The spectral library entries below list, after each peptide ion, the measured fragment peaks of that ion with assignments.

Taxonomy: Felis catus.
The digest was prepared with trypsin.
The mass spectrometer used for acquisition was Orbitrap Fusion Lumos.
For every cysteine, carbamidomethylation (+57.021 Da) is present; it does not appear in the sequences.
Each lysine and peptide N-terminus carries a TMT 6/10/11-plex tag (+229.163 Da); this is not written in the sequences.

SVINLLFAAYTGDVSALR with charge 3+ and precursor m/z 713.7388
(110.071; 152), (111.416; 45), (120.081; 502) (imm F),
(136.076; 213) (imm Y), (162.215; 50), (175.119; 163) (y1),
(178.239; 192), (181.049; 48), (189.918; 57),
(211.222; 56), (230.170; 88) (tag ion), (244.395; 62),
(268.472; 67), (290.149; 69) (internal FAA), (322.202; 113),
(359.240; 65) (y3), (370.264; 63), (378.745; 196),
(416.270; 140) (b2), (435.287; 319), (446.271; 80) (y4),
(508.820; 174), (529.355; 179) (b3), (545.341; 304) (y5),
(643.398; 904) (b4), (717.388; 435) (y7), (726.889; 74),
(728.487; 94) (a5), (749.404; 74), (756.482; 999) (b5),
(818.437; 411) (y8), (869.565; 604) (b6), (919.499; 88),
(981.499; 279) (y9), (1016.636; 74) (b7), (1052.537; 274) (y10),
(1123.575; 279) (y11), (1158.702; 109) (b9), (1270.637; 168) (y12),
(1302.440; 70)
Estimated probability: 0.99